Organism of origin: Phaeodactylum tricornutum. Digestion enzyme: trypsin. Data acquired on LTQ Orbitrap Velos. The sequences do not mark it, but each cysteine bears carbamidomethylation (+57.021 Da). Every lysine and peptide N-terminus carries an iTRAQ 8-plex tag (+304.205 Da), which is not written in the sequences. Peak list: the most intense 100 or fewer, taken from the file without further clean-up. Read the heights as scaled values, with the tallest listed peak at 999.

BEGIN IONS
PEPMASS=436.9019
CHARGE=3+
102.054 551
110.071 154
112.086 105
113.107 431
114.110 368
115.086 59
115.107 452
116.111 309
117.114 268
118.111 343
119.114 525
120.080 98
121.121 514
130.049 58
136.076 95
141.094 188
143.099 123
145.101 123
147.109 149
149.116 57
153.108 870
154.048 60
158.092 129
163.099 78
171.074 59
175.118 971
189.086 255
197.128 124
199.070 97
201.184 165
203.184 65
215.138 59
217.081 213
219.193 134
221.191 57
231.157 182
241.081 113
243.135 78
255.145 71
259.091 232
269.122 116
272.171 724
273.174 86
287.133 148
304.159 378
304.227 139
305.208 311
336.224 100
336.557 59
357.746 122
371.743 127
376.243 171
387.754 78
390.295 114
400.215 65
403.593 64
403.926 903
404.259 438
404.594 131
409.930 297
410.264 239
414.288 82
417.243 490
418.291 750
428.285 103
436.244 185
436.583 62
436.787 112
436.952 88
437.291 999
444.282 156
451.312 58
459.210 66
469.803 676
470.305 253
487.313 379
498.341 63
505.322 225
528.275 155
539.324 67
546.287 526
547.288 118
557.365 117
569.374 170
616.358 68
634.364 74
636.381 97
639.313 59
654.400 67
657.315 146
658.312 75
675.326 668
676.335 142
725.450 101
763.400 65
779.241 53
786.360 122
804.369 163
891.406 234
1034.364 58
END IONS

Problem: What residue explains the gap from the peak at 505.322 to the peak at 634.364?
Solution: With a residue mass of 129.043, glutamate (E) matches the gap of 129.042.

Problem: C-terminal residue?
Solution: Residue: arginine (R).

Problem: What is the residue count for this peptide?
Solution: It has 8 residues.

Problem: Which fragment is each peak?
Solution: 102.054 E immonium, 112.086 R-NH3 immonium, 113.107 tag reporter, 114.110 tag reporter, 115.107 tag reporter, 116.111 tag reporter, 117.114 tag reporter, 118.111 tag reporter, 119.114 tag reporter, 121.121 tag reporter, 158.092 y1-NH3, 175.118 y1, 287.133 y2-NH3, 304.159 y2, 305.208 intact tag, 390.295 a1, 400.215 y3-NH3, 417.243 y3, 418.291 b1, 487.313 b2-H2O, 505.322 b2, 528.275 y4-H2O, 546.287 y4, 547.288 y4 13C, 616.358 b3-H2O, 634.364 b3, 657.315 y5-H2O, 675.326 y5, 676.335 y5 13C, 763.400 b4, 786.360 y6-H2O, 804.369 y6, 891.406 y7

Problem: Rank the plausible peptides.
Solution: LSEEEIER, confident

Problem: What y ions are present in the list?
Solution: y1, y2, y3, y4, y5, y6 and y7.